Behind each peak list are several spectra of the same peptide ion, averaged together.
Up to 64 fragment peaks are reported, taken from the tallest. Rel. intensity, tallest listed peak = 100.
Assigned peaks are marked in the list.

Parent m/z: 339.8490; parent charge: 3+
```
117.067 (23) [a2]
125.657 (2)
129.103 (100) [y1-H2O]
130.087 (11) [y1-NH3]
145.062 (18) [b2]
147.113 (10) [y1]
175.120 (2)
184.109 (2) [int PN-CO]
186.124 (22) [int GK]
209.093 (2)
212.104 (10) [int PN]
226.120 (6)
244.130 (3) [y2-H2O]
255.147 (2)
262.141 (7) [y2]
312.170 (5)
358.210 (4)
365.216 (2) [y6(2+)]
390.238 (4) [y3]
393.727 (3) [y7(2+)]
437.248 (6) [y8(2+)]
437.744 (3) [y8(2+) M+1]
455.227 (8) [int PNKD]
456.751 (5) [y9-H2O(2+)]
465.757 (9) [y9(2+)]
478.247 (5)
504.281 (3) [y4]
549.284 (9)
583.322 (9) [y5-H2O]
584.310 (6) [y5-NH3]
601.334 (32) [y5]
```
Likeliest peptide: SGSGKPNKDK
Match probability: 99%
Modified residues: none
Elemental formula: C41H72N14O16
Matched intensity: 89%
Protein's organism: Escherichia coli
Order taken from the database: none

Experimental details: Organism(s): Escherichia coli. Precursor fragmentation: HCD.